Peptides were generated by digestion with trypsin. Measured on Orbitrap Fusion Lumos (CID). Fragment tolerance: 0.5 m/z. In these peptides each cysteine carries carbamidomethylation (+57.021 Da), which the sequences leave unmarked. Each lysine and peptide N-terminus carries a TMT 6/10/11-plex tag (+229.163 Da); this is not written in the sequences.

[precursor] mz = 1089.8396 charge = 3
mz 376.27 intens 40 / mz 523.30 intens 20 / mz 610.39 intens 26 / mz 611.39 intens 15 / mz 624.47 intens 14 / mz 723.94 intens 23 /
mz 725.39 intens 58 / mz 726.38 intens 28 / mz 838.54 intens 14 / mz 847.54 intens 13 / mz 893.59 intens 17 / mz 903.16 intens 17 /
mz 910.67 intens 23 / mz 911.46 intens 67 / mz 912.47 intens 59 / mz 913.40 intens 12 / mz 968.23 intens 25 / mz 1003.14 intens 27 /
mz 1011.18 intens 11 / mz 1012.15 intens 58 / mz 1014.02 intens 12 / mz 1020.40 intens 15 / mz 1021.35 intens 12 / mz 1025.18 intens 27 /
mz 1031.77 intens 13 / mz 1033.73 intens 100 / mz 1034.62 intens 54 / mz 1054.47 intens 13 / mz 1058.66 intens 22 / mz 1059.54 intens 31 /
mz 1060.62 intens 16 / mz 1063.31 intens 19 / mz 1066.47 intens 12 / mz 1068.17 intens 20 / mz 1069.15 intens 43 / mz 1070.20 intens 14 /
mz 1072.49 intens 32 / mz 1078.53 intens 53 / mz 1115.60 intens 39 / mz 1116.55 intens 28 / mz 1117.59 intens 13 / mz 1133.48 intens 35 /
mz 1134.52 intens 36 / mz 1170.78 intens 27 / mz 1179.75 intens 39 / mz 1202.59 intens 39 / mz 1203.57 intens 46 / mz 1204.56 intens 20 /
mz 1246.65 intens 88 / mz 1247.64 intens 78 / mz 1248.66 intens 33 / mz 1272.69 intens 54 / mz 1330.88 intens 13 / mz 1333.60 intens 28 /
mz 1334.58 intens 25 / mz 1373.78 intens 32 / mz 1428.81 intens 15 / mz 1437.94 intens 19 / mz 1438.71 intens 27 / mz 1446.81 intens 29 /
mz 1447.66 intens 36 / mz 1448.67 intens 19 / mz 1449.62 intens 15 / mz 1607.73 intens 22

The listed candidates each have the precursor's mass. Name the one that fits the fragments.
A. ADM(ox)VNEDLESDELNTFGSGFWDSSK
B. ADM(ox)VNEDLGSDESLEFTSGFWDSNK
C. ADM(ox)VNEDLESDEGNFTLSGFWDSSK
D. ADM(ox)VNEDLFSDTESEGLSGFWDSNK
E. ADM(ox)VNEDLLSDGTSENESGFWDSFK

Which one? E, ADM(ox)VNEDLLSDGTSENESGFWDSFK. b and y ion matches: 8 for A, 6 for B, 6 for C, 7 for D and 17 for E.

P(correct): 99%
What each peak is: 376.27 y1, 523.30 y2, 610.39 y3, 725.39 y4, 726.38 y4+i, 838.54 b14-H2O(2+), 847.54 b14(2+), 910.67 y14(2+), 911.46 y5, 968.23 y15(2+), 1020.40 b7, 1033.73 b17(2+), 1058.66 y6, 1068.17 y17(2+) or b18-H2O(2+), 1115.60 y7, 1116.55 y7+i, 1133.48 b8, 1202.59 y8, 1246.65 b9 or y20(2+), 1333.60 b10, 1334.58 b10+i, 1446.81 b24(2+)